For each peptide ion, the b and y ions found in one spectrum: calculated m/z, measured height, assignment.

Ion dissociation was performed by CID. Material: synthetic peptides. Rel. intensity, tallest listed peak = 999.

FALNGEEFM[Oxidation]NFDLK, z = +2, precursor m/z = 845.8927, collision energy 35
260.20	92	y2
332.20	61	b3
375.22	277	y3
446.24	138	b4
465.72	31	y7^2
503.26	77	b5
522.29	200	y4
594.77	92	y9^2
623.28	31	y10^2
632.30	184	b6
636.34	384	y5
680.30	292	y11^2
736.84	999	y12^2
761.35	230	b7
772.36	77	y13^2
783.37	476	y6
908.41	108	b8
930.44	645	y7
1055.45	77	b9
1059.48	799	y8
1169.49	123	b10
1188.52	323	y9
1245.55	722	y10
1316.56	184	b11
1359.59	369	y11
1431.59	277	b12
1472.67	92	y12
1544.67	184	b13

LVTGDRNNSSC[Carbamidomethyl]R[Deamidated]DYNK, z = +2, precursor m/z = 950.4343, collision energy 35
424.22	300	y3
486.26	50	b5
522.76	50	b10^2
539.25	999	y4
602.77	10	b11^2
642.36	20	b6
681.31	10	b12^2
696.33	30	y5
707.81	300	y11^2
756.40	70	b7
765.32	10	y12^2
793.83	20	y13^2
844.36	40	y14^2
856.36	190	y6
870.44	90	b8
877.38	30	b15^2
893.89	20	y15^2
943.39	50	y7
957.47	30	b9
1030.43	20	y8
1044.51	80	b10
1144.47	10	y9
1204.54	90	b11
1258.51	10	y10
1361.62	90	b12
1414.61	30	y11
1476.65	300	b13
1639.71	70	b14
1753.76	30	b15

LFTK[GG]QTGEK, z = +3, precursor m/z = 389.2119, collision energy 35
147.11	30	y1
217.62	20	y4^2
261.16	370	b2
276.16	20	y2
281.65	40	y5^2
302.68	140	b4^2
333.18	180	y3
362.21	70	b3
366.71	120	b5^2
402.71	50	y6^2
417.23	70	b6^2
434.22	320	y4
445.74	20	b7^2
453.24	999	y7^2
510.26	30	b8^2
526.77	480	y8^2
562.28	120	y5
604.35	30	b4
732.40	10	b5

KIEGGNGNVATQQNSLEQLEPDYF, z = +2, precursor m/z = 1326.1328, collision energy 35
541.23	999	y4
599.31	30	b6
656.34	10	b7
670.27	160	y5
770.38	60	b8
783.36	50	y6
869.45	250	b9
870.93	120	b17^2
911.41	120	y7
934.96	20	b18^2
940.48	250	b10
991.50	70	b19^2
1040.46	90	y8
1041.53	240	b11
1056.02	270	b20^2
1104.55	20	b21^2
1153.54	120	y9
1162.06	60	b22^2
1169.59	240	b12
1240.57	40	y10
1243.59	350	b23^2
1297.65	150	b13
1354.62	50	y11
1411.69	150	b14
1482.67	110	y12
1498.72	90	b15
1610.73	90	y13
1611.81	320	b16
1711.78	110	y14
1740.85	300	b17
1782.82	110	y15
1868.91	170	b18
1881.89	20	y16
1981.99	450	b19

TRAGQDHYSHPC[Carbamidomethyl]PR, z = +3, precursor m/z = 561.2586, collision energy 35
258.16	24	b2
265.13	24	y4^2
272.17	35	y2
333.66	35	y5^2
383.68	188	b7^2
432.20	12	y3
458.71	153	y7^2
465.21	153	b8^2
508.73	259	b9^2
514.27	47	b5
527.24	811	y8^2
529.26	999	y4
577.26	153	b10^2
584.75	24	y9^2
625.79	24	b11^2
629.30	529	b6
648.78	24	y10^2
666.31	212	y5
677.29	35	y11^2
705.80	47	b12^2
712.81	94	y12^2
753.35	329	y6
754.33	106	b13^2
766.36	188	b7
916.41	82	y7
929.42	94	b8
1016.45	35	b9
1153.51	12	b10

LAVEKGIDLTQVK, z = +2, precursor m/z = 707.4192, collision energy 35
246.18	40	y2
284.20	70	b3
299.68	40	b6^2
356.22	50	b7^2
374.24	50	y3
413.24	170	b4
413.74	60	b8^2
470.28	20	b9^2
475.29	120	y4
501.30	150	y9^2
520.80	20	b10^2
541.33	90	b5
565.82	150	y10^2
584.83	40	b11^2
588.37	440	y5
598.36	100	b6
615.36	559	y11^2
634.37	60	b12^2
650.88	290	y12^2
711.44	20	b7
816.48	120	y7
826.47	300	b8
873.50	999	y8
939.55	80	b9
1001.60	290	y9
1040.60	60	b10
1130.64	140	y10
1168.66	80	b11
1229.71	30	y11
1267.73	80	b12

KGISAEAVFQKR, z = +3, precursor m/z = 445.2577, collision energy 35
175.12	31	y1
289.67	198	y4^2
303.21	62	y2
329.18	21	b7^2
339.21	125	y5^2
374.73	281	y6^2
431.27	146	y3
457.28	21	b5
474.77	52	y8^2
518.28	146	y9^2
574.82	104	y10^2
578.34	458	y4
580.33	31	b11^2
586.32	135	b6
603.34	999	y11^2
657.36	177	b7
677.41	83	y5
748.45	52	y6
756.43	83	b8
877.49	21	y7

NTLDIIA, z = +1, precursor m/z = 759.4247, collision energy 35
329.18	20	b3
444.21	170	b4
544.33	20	y5
557.29	689	b5
670.38	999	b6

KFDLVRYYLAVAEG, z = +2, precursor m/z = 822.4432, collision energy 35
276.12	74	y3
391.20	148	b3
446.22	111	y5
543.29	74	b8^2
559.31	74	y6
599.83	407	b9^2
603.35	111	b5
635.35	518	b10^2
684.89	999	b11^2
722.37	37	y7
759.45	185	b6
922.51	148	b7
1041.54	222	y9
1085.58	444	b8
1140.60	148	y10
1198.66	703	b9
1253.69	296	y11
1269.70	74	b10
1368.72	518	y12
1515.78	185	y13

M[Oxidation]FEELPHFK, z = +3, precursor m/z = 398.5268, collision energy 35
264.65	749	y4^2
295.11	250	b2
321.19	749	y5^2
385.71	500	y6^2
450.23	500	y7^2
450.70	375	b7^2
523.77	375	y8^2
524.23	500	b8^2
528.29	999	y4
553.20	375	b4

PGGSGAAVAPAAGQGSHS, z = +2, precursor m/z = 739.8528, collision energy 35
299.14	30	b4
356.16	10	b5
387.16	20	y4
427.19	60	b6
498.23	140	b7
562.28	10	y13^2
572.24	90	y6
597.30	310	b8
643.28	80	y7
662.82	30	y16^2
668.34	370	b9
687.33	140	b17^2
691.33	50	y17^2
714.32	60	y8
765.39	20	b10
811.37	999	y9
836.43	30	b11
882.41	809	y10
907.46	50	b12
964.48	20	b13
981.47	300	y11
1052.51	230	y12
1092.54	20	b14
1123.55	30	y13
1149.56	10	b15
1180.57	40	y14
1236.60	30	b16
1267.60	10	y15

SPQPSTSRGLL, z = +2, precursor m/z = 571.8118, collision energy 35
185.09	20	b2
313.15	40	b3
415.74	20	y8^2
458.31	20	y4
479.77	60	y9^2
497.24	50	b5
506.26	240	b10^2
528.30	70	y10^2
545.34	70	y5
646.39	30	y6
733.42	60	y7
830.47	999	y8
958.53	70	y9
1011.52	10	b10

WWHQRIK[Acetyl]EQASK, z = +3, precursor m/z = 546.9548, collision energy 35
234.14	10	y2
373.17	70	b2
397.70	20	b5^2
423.24	240	y7^2
433.24	20	y4
454.24	20	b6^2
501.29	80	y8^2
510.22	70	b3
539.29	10	b7^2
562.28	20	y5
565.32	220	y9^2
603.81	20	b8^2
633.85	999	y10^2
638.28	10	b4
667.84	20	b9^2
703.36	40	b10^2
726.89	140	y11^2
732.39	40	y6
746.88	100	b11^2
845.47	10	y7